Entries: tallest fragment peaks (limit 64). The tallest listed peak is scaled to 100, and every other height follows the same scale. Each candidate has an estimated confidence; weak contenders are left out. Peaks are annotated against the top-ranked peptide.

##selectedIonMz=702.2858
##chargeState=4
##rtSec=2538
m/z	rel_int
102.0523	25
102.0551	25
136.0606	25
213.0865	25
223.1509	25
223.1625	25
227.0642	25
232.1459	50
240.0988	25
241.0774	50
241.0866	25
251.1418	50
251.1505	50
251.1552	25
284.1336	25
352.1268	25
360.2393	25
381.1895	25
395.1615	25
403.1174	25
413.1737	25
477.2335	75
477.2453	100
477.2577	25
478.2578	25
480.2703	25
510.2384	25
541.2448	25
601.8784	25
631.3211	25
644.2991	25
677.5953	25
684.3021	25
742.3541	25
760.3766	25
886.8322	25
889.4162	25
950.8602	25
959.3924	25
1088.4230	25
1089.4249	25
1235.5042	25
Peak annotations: 360.24: y3 +GRK, 1235.50: y10, 251.15: b2 +HI, 477.25: b4 +PE, 631.32: b6 +PG, 760.38: b7 +E, 889.42: b8 +E, 959.39: y8-H2O, 1089.42: y9-NH3, 742.35: b7-H2O, 223.15: a2, 102.06: immonium E
Best hit: HIPEPGEEQEEDT(ph)EEEEDEDGRK
Confidence: high, 90%
Chemical formula: C109H165N30O55P; Calculated mass: 2805.0774 Da; Error: +13.1 ppm; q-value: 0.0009; Protein match: RING-type domain-containing protein (CHLRE_10g451350v5, A0A2K3DB65); Precursor neutral mass: 2805.114 Da; Order not fixed by the main ion series: H1-I2, P3-E4, P5-G6, Q9-T13, E14-D20, G21-K23

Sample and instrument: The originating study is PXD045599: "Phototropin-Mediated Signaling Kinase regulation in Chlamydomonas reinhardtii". Sample organism: Chlamydomonas reinhardtii. The peptides come from proteins digested with trypsin. These spectra were measured on TripleTOF 5600.